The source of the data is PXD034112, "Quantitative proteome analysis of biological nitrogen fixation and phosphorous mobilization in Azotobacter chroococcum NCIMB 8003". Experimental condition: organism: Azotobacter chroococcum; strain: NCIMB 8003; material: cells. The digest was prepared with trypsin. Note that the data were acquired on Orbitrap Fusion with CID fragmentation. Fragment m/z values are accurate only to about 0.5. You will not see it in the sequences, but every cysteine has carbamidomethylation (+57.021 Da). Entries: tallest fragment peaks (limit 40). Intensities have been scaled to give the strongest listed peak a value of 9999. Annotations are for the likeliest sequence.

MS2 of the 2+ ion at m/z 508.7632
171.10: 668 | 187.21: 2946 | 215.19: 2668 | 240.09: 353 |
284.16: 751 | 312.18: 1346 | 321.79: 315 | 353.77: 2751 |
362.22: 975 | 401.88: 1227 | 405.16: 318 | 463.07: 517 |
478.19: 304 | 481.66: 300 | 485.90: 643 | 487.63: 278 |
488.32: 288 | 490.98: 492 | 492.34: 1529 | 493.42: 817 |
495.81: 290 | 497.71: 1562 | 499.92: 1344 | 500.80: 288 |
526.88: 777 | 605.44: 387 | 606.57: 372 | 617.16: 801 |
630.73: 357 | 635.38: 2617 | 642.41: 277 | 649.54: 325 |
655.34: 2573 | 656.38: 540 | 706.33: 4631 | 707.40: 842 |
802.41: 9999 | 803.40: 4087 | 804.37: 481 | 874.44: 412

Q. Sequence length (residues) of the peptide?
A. Length: 8 residues.

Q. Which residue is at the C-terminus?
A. R, that is, arginine.

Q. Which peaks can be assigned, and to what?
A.
802.41: y_6
803.40: y_6 iso1
187.21: a_2
215.19: b_2
655.34: y_5
492.34: y_4
499.92: parent-H2O++
401.88: y_6++
362.22: b_3
656.38: y_5 iso1
405.16: y_3

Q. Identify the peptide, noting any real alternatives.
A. TIFYSTER (near certain)